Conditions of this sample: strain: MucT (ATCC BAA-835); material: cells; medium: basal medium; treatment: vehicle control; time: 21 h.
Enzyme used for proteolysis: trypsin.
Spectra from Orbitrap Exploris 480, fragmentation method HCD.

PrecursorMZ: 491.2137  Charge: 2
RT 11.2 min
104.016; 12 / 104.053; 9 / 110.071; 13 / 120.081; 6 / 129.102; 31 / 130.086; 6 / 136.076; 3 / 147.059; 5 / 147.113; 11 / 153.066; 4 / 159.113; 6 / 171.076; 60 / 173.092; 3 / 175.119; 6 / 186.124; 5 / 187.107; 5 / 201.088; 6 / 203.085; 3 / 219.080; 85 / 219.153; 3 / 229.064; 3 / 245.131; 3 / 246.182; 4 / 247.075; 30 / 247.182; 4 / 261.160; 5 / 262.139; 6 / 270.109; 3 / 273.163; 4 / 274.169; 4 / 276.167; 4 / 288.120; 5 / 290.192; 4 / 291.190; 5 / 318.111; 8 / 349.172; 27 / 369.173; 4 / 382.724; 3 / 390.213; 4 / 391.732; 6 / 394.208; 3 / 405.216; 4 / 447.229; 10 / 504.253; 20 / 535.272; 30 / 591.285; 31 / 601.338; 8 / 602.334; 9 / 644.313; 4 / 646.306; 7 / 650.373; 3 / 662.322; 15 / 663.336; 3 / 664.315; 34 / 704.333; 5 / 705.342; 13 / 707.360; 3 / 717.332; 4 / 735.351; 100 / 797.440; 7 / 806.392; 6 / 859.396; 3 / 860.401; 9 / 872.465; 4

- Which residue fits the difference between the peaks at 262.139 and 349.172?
  The gap equals 87.033 and corresponds to serine (S), which has a residue mass of 87.032.

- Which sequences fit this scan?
  DMAESVSDK [99%]

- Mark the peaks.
  104.053 imm(M), 129.102 y1-H2O, 130.086 y1-NH3, 147.113 y1, 159.113 int. SV-CO, 173.092 int. AE-CO, 187.107 int. SV, 201.088 int. AE, 203.085 int. MA, 219.080 a2, 229.064 b2-H2O, 247.075 b2, 262.139 y2, 270.109 int. AES-H2O, 288.120 int. AES, 318.111 b3, 349.172 y3, 535.272 y5, 646.306 y6-H2O, 664.315 y6, 735.351 y7